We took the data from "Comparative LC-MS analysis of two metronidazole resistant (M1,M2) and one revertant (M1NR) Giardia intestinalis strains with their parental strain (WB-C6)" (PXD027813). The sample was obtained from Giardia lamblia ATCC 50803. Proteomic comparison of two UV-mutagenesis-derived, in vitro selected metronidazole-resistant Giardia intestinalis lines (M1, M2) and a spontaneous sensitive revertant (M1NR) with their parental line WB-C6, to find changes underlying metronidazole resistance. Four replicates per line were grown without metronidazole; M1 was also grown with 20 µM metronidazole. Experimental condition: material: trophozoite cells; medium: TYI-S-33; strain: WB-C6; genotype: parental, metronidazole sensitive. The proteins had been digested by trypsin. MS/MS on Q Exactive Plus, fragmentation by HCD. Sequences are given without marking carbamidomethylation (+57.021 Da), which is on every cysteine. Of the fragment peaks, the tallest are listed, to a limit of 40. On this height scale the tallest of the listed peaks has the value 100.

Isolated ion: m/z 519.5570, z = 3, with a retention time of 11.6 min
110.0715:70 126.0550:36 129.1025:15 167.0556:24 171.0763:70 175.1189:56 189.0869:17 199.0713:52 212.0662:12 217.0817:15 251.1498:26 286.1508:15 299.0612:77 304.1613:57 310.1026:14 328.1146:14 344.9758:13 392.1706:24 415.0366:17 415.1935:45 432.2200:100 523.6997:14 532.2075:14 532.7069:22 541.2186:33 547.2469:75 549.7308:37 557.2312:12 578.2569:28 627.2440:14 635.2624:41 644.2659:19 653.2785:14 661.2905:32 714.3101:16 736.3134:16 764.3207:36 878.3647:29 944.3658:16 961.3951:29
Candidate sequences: {"ESEIHGENNDQER": "high"}
Error: -0.5 ppm
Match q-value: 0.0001
Taxon: Giardia intestinalis
Observed mass: 1555.649 Da
Order taken from the database: E3-I4, G6-N8
Peak annotations:
- imm(H), 110.0715
- y1, 175.1189
- a2, 189.0869
- b2-18, 199.0713
- b2, 217.0817
- internal-IH, 251.1498
- y2-18, 286.1508
- y2, 304.1613
- b3-18, 328.1146
- y3-17, 415.1935
- y3, 432.2200
- y9-17^2, 541.2186
- y4, 547.2469
- y9^2, 549.7308
- b5-18, 578.2569
- y5-17, 644.2659
- y5, 661.2905
- y12^2, 714.3101
- b7-18, 764.3207
- b8-18, 878.3647
- y8-17, 944.3658
- y8, 961.3951